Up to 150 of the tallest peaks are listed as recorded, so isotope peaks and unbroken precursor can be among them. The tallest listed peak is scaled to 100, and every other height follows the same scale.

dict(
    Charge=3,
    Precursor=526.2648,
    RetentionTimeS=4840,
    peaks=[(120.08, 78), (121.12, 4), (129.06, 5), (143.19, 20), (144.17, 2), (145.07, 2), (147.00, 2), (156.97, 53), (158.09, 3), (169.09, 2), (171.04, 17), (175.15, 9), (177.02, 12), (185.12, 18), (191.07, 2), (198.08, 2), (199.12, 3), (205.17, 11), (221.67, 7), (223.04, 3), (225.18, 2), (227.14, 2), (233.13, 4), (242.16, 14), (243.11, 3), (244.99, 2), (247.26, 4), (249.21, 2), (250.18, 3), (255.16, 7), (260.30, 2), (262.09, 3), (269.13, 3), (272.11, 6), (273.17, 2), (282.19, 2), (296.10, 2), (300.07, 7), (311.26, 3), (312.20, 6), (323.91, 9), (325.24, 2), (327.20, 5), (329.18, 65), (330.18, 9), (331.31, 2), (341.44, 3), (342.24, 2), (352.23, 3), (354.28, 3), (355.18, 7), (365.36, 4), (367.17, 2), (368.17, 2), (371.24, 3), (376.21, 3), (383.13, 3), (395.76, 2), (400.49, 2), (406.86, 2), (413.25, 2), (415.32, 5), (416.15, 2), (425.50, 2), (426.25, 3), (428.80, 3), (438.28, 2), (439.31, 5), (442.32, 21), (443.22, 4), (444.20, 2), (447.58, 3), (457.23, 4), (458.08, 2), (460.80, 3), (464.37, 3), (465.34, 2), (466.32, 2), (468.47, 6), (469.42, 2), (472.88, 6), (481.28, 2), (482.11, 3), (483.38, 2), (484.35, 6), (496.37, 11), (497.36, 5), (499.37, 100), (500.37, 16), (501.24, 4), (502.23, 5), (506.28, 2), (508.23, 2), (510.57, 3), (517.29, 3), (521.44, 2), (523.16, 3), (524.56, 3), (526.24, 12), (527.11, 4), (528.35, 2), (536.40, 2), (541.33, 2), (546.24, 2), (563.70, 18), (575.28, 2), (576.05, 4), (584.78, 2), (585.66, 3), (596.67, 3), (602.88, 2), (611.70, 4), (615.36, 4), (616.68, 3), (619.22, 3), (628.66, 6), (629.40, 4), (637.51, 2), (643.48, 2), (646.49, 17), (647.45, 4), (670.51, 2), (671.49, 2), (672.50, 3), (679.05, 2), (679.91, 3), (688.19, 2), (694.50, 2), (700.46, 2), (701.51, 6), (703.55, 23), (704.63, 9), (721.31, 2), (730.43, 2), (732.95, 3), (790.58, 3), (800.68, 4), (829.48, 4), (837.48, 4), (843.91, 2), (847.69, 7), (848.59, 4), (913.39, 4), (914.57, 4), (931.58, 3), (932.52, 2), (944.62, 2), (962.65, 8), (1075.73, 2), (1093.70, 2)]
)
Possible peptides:
1. AIGLEMDGSGFGLGPR - 99%
Monoisotopic mass: 1575.7715 Da
Error: +0.7 ppm
Matched intensity: 48%
Order taken from the database: A1-I2, G8-S9, G14-P15
Annotated peaks:
y5	499.37
immonium F	120.08
y3	329.18
a2 or y1-H2O	156.97
y7	703.55
y4	442.32
b2	185.12
y6	646.49
y5 M+1	500.37
b3	242.16
y6 2+	323.91
y1	175.15
y7 M+1	704.63
b4	355.18
b5	484.35
y4 M+1	443.22
b6	615.36
y6 M+1	647.45
b7	730.43

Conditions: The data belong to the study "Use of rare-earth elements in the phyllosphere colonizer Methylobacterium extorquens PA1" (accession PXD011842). The sample was obtained from Methylorubrum extorquens PA1. Sample details: strain: PA1; material: bacterial cells. The proteins underwent trypsin digestion. Setup: Orbitrap Fusion, HCD. Low-resolution MS/MS; allow 0.5 m/z on fragment masses.